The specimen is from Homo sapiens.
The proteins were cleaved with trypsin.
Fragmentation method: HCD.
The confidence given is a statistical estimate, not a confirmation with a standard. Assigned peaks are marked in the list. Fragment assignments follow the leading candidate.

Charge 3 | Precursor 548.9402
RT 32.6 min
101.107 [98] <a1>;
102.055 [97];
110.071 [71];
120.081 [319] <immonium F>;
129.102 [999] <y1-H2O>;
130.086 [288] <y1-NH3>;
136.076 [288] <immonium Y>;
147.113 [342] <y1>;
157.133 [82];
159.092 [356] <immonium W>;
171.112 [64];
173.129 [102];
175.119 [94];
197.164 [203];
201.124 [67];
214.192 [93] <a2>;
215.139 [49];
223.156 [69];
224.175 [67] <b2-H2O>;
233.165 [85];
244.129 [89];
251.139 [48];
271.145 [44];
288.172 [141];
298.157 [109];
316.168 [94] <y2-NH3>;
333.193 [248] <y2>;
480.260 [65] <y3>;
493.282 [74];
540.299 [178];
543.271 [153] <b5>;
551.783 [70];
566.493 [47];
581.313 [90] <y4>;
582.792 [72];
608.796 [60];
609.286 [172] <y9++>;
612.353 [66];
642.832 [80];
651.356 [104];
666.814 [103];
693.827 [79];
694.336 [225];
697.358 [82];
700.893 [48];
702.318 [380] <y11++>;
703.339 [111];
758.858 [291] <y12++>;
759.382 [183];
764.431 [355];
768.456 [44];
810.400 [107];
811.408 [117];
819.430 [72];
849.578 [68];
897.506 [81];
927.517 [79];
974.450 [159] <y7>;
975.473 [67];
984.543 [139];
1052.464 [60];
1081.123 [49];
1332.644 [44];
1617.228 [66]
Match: KIADDKYN(deam)DTFWK
Confidence in the match: 55%
Other candidates: KIADDKYNDTFWK isolated at M+1, probability 35%
Deamidation and a 13C precursor both add about 1 Da.
Precursor neutral mass: 1643.799 Da